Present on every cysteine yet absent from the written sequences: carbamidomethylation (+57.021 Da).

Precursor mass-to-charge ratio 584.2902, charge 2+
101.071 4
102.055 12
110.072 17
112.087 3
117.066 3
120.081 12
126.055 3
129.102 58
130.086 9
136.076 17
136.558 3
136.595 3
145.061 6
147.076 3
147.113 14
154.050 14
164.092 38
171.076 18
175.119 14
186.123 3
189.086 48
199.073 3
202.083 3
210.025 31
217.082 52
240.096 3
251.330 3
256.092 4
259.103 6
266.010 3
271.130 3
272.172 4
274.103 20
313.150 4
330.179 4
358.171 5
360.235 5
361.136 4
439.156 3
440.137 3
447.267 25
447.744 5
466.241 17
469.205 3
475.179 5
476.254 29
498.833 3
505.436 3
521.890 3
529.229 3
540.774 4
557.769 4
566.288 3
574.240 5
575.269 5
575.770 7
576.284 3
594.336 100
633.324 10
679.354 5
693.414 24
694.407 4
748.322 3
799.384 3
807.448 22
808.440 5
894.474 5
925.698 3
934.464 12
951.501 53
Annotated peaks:
147.113  y(1) +K
360.235  y(3) +GR
447.267  y(4) +S
594.336  y(5) +F
807.448  y(7) +NV
894.474  y(8) +S
447.744  y(8)++
951.501  y(9) +G
476.254  y(9)++
540.774  y(10)++ +E
217.082  b(2) +SE
274.103  b(3) +G
361.136  b(4) +S
475.179  b(5) +N
129.102  y(1)-H2O
130.086  y(1)-NH3
199.073  b(2)-H2O
256.092  b(3)-H2O
189.086  a(2)
117.066  int GS-CO
145.061  int GS
202.083  int SN
259.103  int GSN
358.171  int GSNV
102.055  imm E
112.087  imm R-NH3
120.081  imm F
Suggested sequence: SEGSNVFSGRK
Reliability: 99%
Not ruled out: none in contention
Mods: none
Bond coverage: 9 of 10
Observed mass: 1166.566 Da

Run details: In terms of species, the sample is from Homo sapiens. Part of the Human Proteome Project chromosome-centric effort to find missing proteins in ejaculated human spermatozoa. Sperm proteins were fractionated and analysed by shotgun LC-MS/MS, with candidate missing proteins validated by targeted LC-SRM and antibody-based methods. Conditions of this sample: material: ejaculated spermatozoa. Digestion protease: trypsin. Ions fragmented via HCD.